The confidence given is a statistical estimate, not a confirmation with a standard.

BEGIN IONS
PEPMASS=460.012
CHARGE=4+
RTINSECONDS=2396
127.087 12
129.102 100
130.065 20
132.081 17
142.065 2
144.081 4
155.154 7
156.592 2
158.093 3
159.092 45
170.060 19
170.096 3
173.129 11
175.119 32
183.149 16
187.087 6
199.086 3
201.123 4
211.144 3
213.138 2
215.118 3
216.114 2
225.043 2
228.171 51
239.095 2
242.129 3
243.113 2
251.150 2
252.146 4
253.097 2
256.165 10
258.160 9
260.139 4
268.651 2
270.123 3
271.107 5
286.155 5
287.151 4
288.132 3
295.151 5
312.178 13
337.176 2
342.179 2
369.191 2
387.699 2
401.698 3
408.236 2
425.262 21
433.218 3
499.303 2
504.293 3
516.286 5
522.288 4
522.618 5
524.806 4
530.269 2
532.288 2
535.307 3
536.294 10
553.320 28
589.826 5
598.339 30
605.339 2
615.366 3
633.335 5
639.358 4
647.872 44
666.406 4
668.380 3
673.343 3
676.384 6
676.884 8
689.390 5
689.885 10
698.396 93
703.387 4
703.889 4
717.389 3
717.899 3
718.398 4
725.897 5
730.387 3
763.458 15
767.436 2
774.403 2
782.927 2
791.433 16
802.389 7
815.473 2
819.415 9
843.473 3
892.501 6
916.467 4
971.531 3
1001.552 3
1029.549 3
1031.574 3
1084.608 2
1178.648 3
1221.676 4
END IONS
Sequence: (cam)-VVWTVFREPIQLHR
Match confidence: 0.65
Precursor neutral mass: 1836.019 Da
Assignments: 175.119 -> y1; 312.178 -> y2; 156.592 -> y2++; 425.262 -> y3; 213.138 -> y3++; 553.320 -> y4; 666.406 -> y5; 763.458 -> y6; 892.501 -> y7; 524.806 -> y8++; 598.339 -> y9++; 647.872 -> y10++; 698.396 -> y11++; 791.433 -> y12++; 256.165 -> b2; 158.093 -> y1-NH3; 295.151 -> y2-NH3; 408.236 -> y3-NH3; 535.307 -> y4-H2O; 536.294 -> y4-NH3; 268.651 -> y4-NH3++; 1031.574 -> y8-NH3; 516.286 -> y8-NH3++; 1178.648 -> y9-NH3; 589.826 -> y9-NH3++; 639.358 -> y10-NH3++; 689.390 -> y11-H2O++; 689.885 -> y11-NH3++; 782.927 -> y12-NH3++; 129.102 -> a1; 228.171 -> a2; 173.129 -> TV-CO internal; 183.149 -> PI-CO internal; 201.123 -> TV internal; 211.144 -> PI internal; 251.150 -> LH internal; 258.160 -> VW-CO internal; 286.155 -> VW internal; 433.218 -> FRE internal; 504.293 -> TVFR internal; 530.269 -> FREP internal; 532.288 -> VFRE internal; 159.092 -> immonium W

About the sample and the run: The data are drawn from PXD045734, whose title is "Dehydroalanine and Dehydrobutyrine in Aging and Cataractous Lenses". Source organism: Homo sapiens. Sample conditions: material: lens fiber cells; extract: urea-insoluble fraction. Digestion protease: trypsin. Instrument used: Q Exactive. Fragmentation used: HCD.